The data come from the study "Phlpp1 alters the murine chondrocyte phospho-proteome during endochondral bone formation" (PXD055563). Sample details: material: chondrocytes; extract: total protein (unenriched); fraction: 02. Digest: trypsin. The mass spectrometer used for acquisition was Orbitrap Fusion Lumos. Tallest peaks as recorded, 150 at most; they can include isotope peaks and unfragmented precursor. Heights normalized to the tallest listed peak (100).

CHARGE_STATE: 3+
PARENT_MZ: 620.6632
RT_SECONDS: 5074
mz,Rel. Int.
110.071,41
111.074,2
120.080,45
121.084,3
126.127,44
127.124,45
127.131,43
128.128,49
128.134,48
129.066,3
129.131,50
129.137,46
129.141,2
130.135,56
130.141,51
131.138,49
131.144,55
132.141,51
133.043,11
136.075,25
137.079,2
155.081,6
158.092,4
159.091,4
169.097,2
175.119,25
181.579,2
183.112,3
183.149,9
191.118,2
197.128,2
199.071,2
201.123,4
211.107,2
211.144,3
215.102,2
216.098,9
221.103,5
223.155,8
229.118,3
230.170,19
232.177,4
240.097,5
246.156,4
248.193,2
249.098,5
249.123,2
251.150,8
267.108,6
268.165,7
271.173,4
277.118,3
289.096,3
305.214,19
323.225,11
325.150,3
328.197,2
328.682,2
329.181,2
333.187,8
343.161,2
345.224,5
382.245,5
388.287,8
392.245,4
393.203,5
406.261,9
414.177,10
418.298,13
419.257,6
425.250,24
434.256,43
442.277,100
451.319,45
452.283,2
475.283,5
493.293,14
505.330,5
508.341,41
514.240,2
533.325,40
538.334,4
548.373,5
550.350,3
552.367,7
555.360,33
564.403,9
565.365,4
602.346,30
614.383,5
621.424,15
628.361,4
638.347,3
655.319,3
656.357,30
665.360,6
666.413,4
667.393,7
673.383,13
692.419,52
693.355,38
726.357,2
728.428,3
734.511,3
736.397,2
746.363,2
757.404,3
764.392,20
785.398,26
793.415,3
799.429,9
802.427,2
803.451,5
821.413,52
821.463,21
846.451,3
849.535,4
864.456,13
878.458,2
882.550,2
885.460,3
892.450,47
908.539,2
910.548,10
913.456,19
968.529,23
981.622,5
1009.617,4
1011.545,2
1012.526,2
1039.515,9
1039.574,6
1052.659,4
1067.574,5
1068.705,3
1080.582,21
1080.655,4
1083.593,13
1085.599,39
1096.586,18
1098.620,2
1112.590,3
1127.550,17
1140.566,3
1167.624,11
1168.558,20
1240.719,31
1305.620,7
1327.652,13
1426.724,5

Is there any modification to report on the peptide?
Yes, namely a TMTpro tag on the N-terminus and carbamidomethylation on C3.

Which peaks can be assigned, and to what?
  175.12 y1 +R
  345.22 y3 +GL
  442.28 y4 +P
  555.36 y5 +L
  692.42 y6 +H
  821.46 y7 +E
  968.53 y8 +F
  1039.57 y9 +A
  1096.59 y10 +G
  1167.62 y11 +A
  1327.65 y12 +C[Carbamidomethyl]
  1426.72 y13 +V
  434.26 b1 +[TMTpro]-E
  533.33 b2 +V
  693.36 b3 +C[Carbamidomethyl]
  764.39 b4 +A
  821.41 b5 +G
  892.45 b6 +A
  1039.52 b7 +F
  1168.56 b8 +E
  1305.62 b9 +H
  158.09 y1-NH3
  271.17 y2-NH3
  328.20 y3-NH3
  425.25 y4-NH3
  538.33 y5-NH3
  803.45 y7-H2O
  406.26 a1
  505.33 a2
  665.36 a3
  736.40 a4
  793.42 a5
  864.46 a6
  1140.57 a8
  129.07 AG internal
  155.08 PG internal
  183.15 LP-CO internal
  211.14 LP internal
  223.16 HL-CO internal
  249.10 EH-H2O internal
  249.12 FE-CO internal
  251.15 HL internal
  267.11 EH internal
  268.17 LPG internal
  277.12 FE internal
  289.10 C[Carbamidomethyl]AG internal
  414.18 FEH internal
  110.07 imm(H)
  120.08 imm(F)
  133.04 imm(C(cam))
  305.21 cleaved tag
  126.13 reporter
  127.12 reporter
  127.13 reporter
  128.13 reporter
  128.13 reporter
  129.13 reporter
  129.14 reporter
  129.14 reporter
  130.14 reporter
  130.14 reporter
  131.14 reporter
  131.14 reporter
  132.14 reporter
  111.07 imm(H)+i
  121.08 imm(F)+i

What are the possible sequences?
[TMTpro]-EVC[Carbamidomethyl]AGAFEHLPGLR
Reliability: 99%